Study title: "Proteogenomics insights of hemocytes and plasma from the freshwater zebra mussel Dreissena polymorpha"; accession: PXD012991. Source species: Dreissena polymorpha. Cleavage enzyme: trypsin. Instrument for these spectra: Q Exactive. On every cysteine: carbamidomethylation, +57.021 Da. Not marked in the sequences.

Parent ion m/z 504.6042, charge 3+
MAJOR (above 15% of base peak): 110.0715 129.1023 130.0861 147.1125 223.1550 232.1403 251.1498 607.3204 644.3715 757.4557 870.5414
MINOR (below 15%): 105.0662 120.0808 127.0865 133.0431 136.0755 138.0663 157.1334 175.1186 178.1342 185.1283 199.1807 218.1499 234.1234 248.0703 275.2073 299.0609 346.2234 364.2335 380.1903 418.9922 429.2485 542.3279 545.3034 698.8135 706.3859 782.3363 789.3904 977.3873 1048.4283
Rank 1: LHEVAGVSCLQK[+43.0058]K, 0.30; alternatively anything else, 0.70
What each peak is:
147.1125	y1 +K
251.1498	b2 +LH
380.1903	b3 +E
607.3204	b6 +VAG
706.3859	b7 +V
129.1023	y1-H2O
130.0861	y1-NH3
429.2485	y3-NH3
542.3279	y4-NH3
789.3904	y6-NH3
223.1550	a2
248.0703	internal SC
110.0715	immonium H
133.0431	immonium C(cam)